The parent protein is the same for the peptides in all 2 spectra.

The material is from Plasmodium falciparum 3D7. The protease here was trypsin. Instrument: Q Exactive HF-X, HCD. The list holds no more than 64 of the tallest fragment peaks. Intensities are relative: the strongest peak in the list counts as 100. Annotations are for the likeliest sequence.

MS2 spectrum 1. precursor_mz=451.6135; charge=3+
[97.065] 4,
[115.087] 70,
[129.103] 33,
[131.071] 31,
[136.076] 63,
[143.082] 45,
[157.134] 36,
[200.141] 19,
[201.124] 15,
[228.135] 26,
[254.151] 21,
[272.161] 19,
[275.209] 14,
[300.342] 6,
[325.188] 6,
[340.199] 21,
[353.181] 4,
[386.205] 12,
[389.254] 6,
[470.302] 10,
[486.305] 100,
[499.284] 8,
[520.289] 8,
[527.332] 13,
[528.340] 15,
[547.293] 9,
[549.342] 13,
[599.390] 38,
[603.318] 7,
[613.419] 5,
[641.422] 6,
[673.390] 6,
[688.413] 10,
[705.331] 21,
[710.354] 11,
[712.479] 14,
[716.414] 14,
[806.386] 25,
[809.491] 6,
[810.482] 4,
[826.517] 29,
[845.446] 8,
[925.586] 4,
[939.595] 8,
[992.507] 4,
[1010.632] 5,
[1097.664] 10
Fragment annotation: y4 (486.305); a2 (115.087); b2 (143.082); y5 (599.390); y1-H2O (129.103); y7 (826.517); internal-LN (228.135); internal-PNK (340.199); internal-AIS-H2O (254.151); internal-LN-CO (200.141); internal-AIS (272.161); internal-IS (201.124); y2 (275.209); y6 (712.479); y10++ (549.342); internal-SALN (386.205); y10 (1097.664); y8++ (470.302); y8 (939.595); y3 (389.254); b4-H2O (325.188); y7-NH3 (809.491); y9 (1010.632)
Sequences that fit: {"AAISALNILPNKK": "confident"}

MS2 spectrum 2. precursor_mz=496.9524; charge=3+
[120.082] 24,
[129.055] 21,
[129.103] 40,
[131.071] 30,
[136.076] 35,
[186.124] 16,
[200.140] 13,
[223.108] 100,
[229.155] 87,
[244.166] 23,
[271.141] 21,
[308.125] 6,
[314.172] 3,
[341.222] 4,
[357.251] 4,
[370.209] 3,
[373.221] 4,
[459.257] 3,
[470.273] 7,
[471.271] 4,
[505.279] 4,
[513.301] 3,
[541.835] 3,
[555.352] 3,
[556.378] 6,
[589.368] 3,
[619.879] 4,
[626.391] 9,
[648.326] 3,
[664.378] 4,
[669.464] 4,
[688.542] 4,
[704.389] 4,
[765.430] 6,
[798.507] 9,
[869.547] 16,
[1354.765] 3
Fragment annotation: a2 (223.108); y1-H2O (129.103); Imm-Y (136.076); y2 (244.166); internal-GVN (271.141); y8 (869.547); y7 (798.507); y5 (556.378); b3 (308.125); y3 (357.251); y12++ (619.879); y6 (669.464); internal-AEI (314.172); internal-GVNV (370.209); y10++ (541.835)
Sequences that fit: {"SYGVNVAEIAKLPK": "confident"}

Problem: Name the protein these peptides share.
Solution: DNA mismatch repair protein MSH2, putative (PF3D7_1427500, Q8ILI9).

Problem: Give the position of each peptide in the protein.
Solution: AAISALNILPNKK (169-181), SYGVNVAEIAKLPK (718-731).

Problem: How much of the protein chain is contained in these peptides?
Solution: Residue count: 27 covered of 811 total (3%).